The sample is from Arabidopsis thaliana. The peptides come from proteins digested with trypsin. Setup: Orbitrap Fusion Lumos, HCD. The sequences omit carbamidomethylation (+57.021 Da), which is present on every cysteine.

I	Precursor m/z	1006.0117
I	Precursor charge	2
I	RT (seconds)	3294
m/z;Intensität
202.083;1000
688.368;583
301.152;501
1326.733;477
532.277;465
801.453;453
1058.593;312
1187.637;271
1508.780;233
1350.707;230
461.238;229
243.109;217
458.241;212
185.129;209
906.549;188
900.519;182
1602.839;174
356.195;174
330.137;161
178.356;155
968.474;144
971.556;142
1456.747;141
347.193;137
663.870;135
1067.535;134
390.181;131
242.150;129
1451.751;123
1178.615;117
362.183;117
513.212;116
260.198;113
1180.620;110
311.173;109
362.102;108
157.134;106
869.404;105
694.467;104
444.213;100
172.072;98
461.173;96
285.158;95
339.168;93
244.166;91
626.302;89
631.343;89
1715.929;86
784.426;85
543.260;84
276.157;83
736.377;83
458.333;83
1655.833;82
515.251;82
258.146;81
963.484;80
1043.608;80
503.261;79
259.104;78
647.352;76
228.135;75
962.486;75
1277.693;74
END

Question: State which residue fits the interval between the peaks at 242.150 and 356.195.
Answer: Spacing 114.045 -> asparagine (N), residue mass 114.043.

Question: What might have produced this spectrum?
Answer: IAGNFGTYESAVLGVANAEK
Confidence: 99%
Other possibilities: none close

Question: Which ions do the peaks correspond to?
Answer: 157.134: a2; 172.072: internal-GN; 185.129: b2; 228.135: internal-GVA; 242.150: b3; 243.109: internal-AGN; 258.146: y2-H2O; 276.157: y2; 285.158: internal-VAN; 339.168: b4-NH3; 347.193: y3; 356.195: b4; 390.181: internal-AGNF; 444.213: y4-NH3; 461.238: y4; 503.261: b5; 515.251: y5-NH3; 532.277: y5; 543.260: b6-NH3; 631.343: y6; 688.368: y7; 784.426: y8-NH3; 801.453: y8; 900.519: y9; 971.556: y10; 1058.593: y11; 1187.637: y12; 1350.707: y13; 1451.751: y14; 1508.780: y15; 1655.833: y16

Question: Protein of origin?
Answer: Probable mitochondrial saccharopine dehydrogenase-like oxidoreductase At5g39410 (At5g39410, Q8LGI2), residues 191 to 210; the same sequence is also encoded elsewhere (other genes: 3).

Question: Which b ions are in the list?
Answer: b2, b3, b4 and b5.